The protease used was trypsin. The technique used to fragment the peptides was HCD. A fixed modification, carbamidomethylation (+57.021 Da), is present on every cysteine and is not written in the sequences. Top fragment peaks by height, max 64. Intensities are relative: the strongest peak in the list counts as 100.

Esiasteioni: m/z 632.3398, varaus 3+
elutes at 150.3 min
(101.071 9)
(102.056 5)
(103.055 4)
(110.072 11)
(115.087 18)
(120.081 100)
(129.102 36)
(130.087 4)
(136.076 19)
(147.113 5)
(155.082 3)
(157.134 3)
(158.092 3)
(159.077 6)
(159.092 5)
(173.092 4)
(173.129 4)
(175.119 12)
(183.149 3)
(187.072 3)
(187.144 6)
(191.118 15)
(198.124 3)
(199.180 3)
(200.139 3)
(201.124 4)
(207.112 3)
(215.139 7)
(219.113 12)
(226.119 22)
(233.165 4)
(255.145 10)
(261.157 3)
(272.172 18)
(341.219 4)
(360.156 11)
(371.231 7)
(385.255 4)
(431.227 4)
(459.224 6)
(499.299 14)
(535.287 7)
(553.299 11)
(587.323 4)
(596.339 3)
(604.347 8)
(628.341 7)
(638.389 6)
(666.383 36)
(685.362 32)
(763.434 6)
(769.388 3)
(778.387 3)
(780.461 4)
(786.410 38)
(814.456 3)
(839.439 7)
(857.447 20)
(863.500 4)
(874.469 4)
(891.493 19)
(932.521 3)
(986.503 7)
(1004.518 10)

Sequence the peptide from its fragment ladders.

The precursor ion (m/z 632.3398, charge 3+) has a neutral mass of 1893.998 Da.

The y-ion series, read from the C-terminus, with a start of 19.018 (water plus a proton):
y1 175.119: +156.101 = R
y2 272.172: +97.053 = P
y3 385.255: +113.083 = L/I
y4 499.299: +114.044 = N
y5 628.341: +129.042 = E
y6 685.362: +57.021 = G
y7 786.410: +101.048 = T
y8 857.447: +71.037 = A
y9 1004.518: +147.071 = F
From the end of the y ladder to the whole peptide (MH+): 890.49 = residues left unassigned

b ladder (N-terminus first), start = proton (1.007):
b? 553.299: +552.292 = residues left unassigned
b? 666.383: +113.084 = L/I
b? 763.434: +97.051 = P
b? 891.493: +128.059 = Q

Partial sequence: [gap 552.292]LPQFATGENLPR. L stands for leucine or isoleucine, which have the same mass.

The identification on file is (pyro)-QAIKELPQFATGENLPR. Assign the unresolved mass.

552.292 = (pyro)-QAIKE (calculated 552.291)
Total: 1893.995 Da calculated, 1893.998 Da from the precursor.

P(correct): 0.99
Assignments:
m/z 101.07: imm. Q
m/z 102.06: imm. E
m/z 120.08: imm. F
m/z 155.08: a2
m/z 158.09: y1-NH3
m/z 159.08: int. TG
m/z 173.09: int. AT
m/z 175.12: y1
m/z 187.07: int. GE
m/z 191.12: int. FA-CO
m/z 198.12: int. PQ-CO
m/z 219.11: int. FA
m/z 226.12: int. PQ
m/z 255.15: y2-NH3
m/z 272.17: y2
m/z 371.23: int. IKE
m/z 385.26: y3
m/z 499.30: y4
m/z 535.29: b5-H2O
m/z 553.30: b5
m/z 628.34: y5
m/z 638.39: a6
m/z 666.38: b6
m/z 685.36: y6
m/z 763.43: b7
m/z 769.39: y7-NH3
m/z 786.41: y7
m/z 839.44: y8-H2O
m/z 857.45: y8
m/z 863.50: a8
m/z 874.47: b8-NH3
m/z 891.49: b8
m/z 986.50: y9-H2O
m/z 1004.52: y9